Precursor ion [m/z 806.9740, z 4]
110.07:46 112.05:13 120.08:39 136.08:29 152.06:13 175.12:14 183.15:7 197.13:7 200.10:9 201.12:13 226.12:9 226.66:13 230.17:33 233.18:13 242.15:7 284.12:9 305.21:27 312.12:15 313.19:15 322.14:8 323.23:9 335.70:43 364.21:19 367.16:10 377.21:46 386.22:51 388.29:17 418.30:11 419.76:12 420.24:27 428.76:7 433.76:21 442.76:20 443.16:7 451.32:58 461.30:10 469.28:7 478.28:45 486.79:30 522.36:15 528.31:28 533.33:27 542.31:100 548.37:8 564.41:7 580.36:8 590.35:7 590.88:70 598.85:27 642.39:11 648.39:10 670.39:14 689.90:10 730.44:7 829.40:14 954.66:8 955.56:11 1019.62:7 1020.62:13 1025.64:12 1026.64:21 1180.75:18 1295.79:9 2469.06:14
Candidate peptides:
  [TMTpro]-DIHTLAQLISAYSLVDPEK[TMTpro]AK[TMTpro] [almost certain, 99%]
Modifications: a TMTpro tag on the N-terminus, a TMTpro tag on K19 and a TMTpro tag on K21 | Molecular formula: C128[13C]21H245N29[15N]6O42 | Precursor mass error: +1.0 ppm | Share of listed intensity explained: 64% | Cleavages seen: 13 of 20 | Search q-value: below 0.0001 | Protein match: Signal recognition particle subunit SRP72 (SRP72, O76094) | Taxon: Homo sapiens | Neutral mass: 3223.867 Da
Annotation: [(542.31, "b7++"), (590.88, "y5++"), (451.32, "y1"), (386.22, "b4++"), (377.21, "b4-H2O++"), (110.07, "imm H"), (478.28, "b6++"), (335.70, "b3++"), (136.08, "imm Y"), (305.21, "tag ion"), (533.33, "b2"), (598.85, "b8++"), (420.24, "b1"), (433.76, "b5-H2O++"), (442.76, "b5++"), (1180.75, "y5"), (522.36, "y2"), (313.19, "internal LAQ"), (670.39, "b3"), (201.12, "internal IS"), (642.39, "a3"), (955.56, "b6"), (689.90, "b10-H2O++"), (648.39, "y6++"), (200.10, "internal AQ"), (1295.79, "y6"), (322.14, "internal SAY"), (954.66, "y3"), (469.28, "b6-H2O++"), (242.15, "internal QL"), (730.44, "internal PEK[TMTpro]A")]

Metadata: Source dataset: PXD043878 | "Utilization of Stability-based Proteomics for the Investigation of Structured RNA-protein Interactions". The sample was sourced from Homo sapiens. Recorded for this sample: strain: LNCaP; material: nuclear lysate. For digestion, trypsin was used. MS2 spectra: HCD, acquired on Orbitrap Exploris 480.